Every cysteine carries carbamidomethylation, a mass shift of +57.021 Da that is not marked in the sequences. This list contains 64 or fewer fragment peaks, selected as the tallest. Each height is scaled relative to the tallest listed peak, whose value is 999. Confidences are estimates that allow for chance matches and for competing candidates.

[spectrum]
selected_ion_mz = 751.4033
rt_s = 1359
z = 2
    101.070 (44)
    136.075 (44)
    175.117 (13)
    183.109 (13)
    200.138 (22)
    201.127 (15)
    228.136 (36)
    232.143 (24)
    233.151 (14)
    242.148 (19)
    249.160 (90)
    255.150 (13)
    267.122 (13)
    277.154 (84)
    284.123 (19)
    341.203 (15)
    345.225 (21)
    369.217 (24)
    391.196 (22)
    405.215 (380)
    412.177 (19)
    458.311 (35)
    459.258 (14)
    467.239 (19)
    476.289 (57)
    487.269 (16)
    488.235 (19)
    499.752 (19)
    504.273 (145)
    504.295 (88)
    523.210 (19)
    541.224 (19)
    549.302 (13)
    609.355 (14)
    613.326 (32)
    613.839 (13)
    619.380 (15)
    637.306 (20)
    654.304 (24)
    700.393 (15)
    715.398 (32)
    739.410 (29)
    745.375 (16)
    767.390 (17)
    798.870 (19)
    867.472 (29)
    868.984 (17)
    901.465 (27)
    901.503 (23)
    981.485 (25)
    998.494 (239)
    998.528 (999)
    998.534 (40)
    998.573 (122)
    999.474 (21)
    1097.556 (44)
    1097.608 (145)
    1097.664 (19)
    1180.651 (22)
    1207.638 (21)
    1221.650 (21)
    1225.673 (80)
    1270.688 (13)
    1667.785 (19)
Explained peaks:
ion	m/z
y1	175.117
y2	232.143
y3	345.225
y4	458.311
y6	715.398
y8	901.465
y9	998.528
y10	1097.608
y10²⁺	549.302
y11	1225.673
y11²⁺	613.326
b2	277.154
b3	405.215
b4	504.273
b11	1270.688
y9-NH3	981.485
y11-H2O	1207.638
a2	249.160
a4	476.289
int. QV-CO	200.138
int. QV	228.136
int. LQ	242.148
int. PGE	284.123
int. PGEQE	541.224
imm. Q	101.070
imm. Y	136.075
Rank 1: YLQVPGEQELLGR 99%
Mods: none | Elemental formula: C67H108N18O21 | Calculated monoisotopic mass: 1500.7936 Da | Mass error: -1.1 ppm | Bonds covered: 9 of 12 | Measured neutral mass: 1500.792 Da | Stretches of unproven order: Y1-L2, G6-E7, Q8-E9

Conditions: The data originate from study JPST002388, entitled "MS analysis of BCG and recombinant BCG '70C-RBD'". Recorded for this sample: organism: Mycobacterium bovis BCG; medium: Sauton medium; extract: SDS-PAGE gel band, in-gel trypsin digest. The sample was digested using trypsin. Which instrument? TripleTOF 5600.